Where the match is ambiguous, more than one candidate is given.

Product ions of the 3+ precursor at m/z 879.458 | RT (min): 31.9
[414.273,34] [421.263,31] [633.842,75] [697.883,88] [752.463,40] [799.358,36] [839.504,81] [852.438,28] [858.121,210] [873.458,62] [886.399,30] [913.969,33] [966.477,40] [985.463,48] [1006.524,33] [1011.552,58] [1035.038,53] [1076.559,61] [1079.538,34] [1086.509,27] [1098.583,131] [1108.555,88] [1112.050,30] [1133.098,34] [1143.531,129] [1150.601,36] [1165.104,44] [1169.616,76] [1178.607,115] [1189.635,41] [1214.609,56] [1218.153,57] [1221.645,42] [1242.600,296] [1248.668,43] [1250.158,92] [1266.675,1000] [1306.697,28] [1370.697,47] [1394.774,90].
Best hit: HGLIM[+15.9949]GC[+71.0371]SVTGVKPASGDSPLQLGPK
Estimated confidence: probable
PTMs: oxidation on M5 and propionamide on C7
Explained intensity: 95%
From protein: 2-methyl-6-phytyl-1,4-hydroquinone methyltransferase, chloroplastic (VTE3, Q9LY74)
Protein positions: 265-290
Protein's organism: Arabidopsis thaliana
Precursor neutral mass: 2635.352 Da
Residues whose order the peaks leave open: G17-D18, P20-Q22, L23-K26
Fragment assignments: [(414.273, "y4"), (752.463, "y7"), (839.504, "y8"), (1011.552, "y10"), (1098.583, "y11"), (1169.616, "y12"), (1266.675, "y13"), (633.842, "y13^2"), (1394.774, "y14"), (697.883, "y14^2"), (1006.524, "y20^2"), (1035.038, "y21^2"), (1108.555, "y22^2"), (1165.104, "y23^2"), (1221.645, "y24^2"), (1250.158, "y25^2"), (421.263, "b4"), (799.358, "b7"), (886.399, "b8"), (985.463, "b9"), (1086.509, "b10"), (1143.531, "b11"), (1242.600, "b12"), (1370.697, "b13"), (1112.050, "b22^2"), (1248.668, "y13-18"), (1076.559, "y22-64^2"), (1133.098, "y23-64^2"), (1218.153, "y25-64^2"), (1079.538, "b11-64"), (1178.607, "b12-64"), (1306.697, "b13-64"), (1214.609, "a12"), (858.121, "prec-64^3"), (873.458, "prec-18^3")]

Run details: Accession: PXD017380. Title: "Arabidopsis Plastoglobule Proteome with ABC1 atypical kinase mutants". Sample: Arabidopsis thaliana. Sample details: strain: Col-0; time: 2.5 weeks growth; medium: soil, 16 hour photoperiod. Proteins were proteolysed with trypsin. Data were collected on Q Exactive.